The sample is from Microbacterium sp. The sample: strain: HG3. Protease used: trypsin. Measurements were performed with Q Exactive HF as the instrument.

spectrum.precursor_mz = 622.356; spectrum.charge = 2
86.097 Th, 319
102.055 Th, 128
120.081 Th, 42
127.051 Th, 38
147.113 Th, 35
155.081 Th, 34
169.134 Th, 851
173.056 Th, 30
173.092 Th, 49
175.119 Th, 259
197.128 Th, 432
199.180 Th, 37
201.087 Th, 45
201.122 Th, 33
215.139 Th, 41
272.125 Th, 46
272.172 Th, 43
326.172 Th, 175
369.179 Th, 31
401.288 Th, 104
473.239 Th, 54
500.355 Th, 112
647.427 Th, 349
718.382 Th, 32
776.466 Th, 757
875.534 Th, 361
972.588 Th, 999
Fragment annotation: 86.097 = imm L/I, 102.055 = imm E, 120.081 = imm F, 169.134 = int(VP-CO), 173.056 = b2, 175.119 = y1, 197.128 = int(VP), 272.125 = b3, 326.172 = int(PVE), 369.179 = b4, 401.288 = y3, 473.239 = int(PVEF), 500.355 = y4, 647.427 = y5, 776.466 = y6, 875.534 = y7, 972.588 = y8
Suggested sequence: GDVPVEFVLIR
Match confidence: almost certain
Mods: none
Theoretical neutral mass: 1242.6972 Da
Explained intensity: 93%
Protein: Thioredoxin family protein (DC432_16035, A0A2T7VQR2)
Location: 31-41